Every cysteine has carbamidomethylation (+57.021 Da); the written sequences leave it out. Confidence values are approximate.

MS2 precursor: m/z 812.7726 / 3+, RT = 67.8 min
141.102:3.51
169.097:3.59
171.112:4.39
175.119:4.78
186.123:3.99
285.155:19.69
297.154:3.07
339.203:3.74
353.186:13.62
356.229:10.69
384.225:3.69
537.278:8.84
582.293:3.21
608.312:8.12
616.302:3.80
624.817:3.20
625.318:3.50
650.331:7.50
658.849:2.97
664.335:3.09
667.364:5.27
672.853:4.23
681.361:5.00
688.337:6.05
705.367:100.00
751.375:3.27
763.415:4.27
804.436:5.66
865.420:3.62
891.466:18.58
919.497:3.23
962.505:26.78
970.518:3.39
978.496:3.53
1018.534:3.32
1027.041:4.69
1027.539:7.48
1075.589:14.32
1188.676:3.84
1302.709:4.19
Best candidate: LGNVNTLGLDHNLLASVPAGAFSR, firm, 99%
Theoretical neutral mass: 2435.2921 Da
Error: +1.6 ppm
Intensity explained: 88%
Cleavages seen: 14 of 23
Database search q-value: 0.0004
Observed mass: 2435.296 Da
Explained peaks:
175.119  y1
537.278  y5
608.312  y6
705.367  y7
353.186  y7^2+
804.436  y8
891.466  y9
962.505  y10
1075.589  y11
1188.676  y12
1302.709  y13
919.497  y18^2+
1027.041  y20^2+
171.112  b2
285.155  b3
384.225  b4
624.817  b12^2+
681.361  b13^2+
688.337  y7-17
1018.534  y20-17^2+
582.293  b6-17
616.302  b12-17^2+
672.853  b13-17^2+
970.518  b20-17^2+
356.229  a4
141.102  internal PA-28
169.097  internal PA
297.154  internal PAGA
625.318  b12^2+ iso1
1027.539  y20^2+ iso1

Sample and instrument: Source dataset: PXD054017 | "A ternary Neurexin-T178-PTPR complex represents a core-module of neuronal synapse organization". Organisms in this study: Mus musculus and Rattus norvegicus. The protease used was trypsin.